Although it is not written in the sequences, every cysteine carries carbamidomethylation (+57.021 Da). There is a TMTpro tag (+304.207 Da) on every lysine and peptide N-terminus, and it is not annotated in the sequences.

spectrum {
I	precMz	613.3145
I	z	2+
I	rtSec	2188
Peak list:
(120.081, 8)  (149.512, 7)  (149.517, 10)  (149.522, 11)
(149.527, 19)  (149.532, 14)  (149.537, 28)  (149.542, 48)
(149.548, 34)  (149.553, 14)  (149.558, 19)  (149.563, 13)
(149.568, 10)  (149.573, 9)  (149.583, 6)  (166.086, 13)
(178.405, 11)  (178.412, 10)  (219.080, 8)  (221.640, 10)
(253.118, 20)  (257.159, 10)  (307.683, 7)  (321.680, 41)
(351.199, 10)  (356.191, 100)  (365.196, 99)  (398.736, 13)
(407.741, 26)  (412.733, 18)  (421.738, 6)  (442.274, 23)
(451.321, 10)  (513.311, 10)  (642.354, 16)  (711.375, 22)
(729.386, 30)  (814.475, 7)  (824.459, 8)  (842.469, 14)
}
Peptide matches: {"HAESIMSF": "confident"}
Chemical formula: C48[13C]7H85N11[15N]2O16S
Calculated mass: 1224.6133 Da
Error: +0.9 ppm
Explained intensity: 51%
Backbone bonds with an ion: 7 of 7
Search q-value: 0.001
Source protein: Cdc42 effector protein 4 (CDC42EP4, Q9H3Q1)
Location: 202-209
Order taken from the database: none
Explained peaks: b4-H2O++ at 356.191, b4++ at 365.196, b4+ at 729.386, b1+ at 442.274, b4-H2O+ at 711.375, y2+ at 253.118, b5-H2O++ at 412.733, b3+ at 642.354, b5+ at 842.469, y1+ at 166.086, b2+ at 513.311, MS internal at 219.080, b5-H2O+ at 824.459, immonium F at 120.081, a5+ at 814.475, b5++ at 421.738

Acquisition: Sample: Homo sapiens. Sample details: strain: HCT116; material: cell lysate; extract: soluble fraction after 48-58 °C heat gradient; multiplexed treatments: water control, O-acetyl-ADP-ribose, ADP-ribose, nicotinamide, NAD, AMP (1 mM each). Proteolytic enzyme: trypsin. Acquisition: HCD on Orbitrap Fusion Lumos.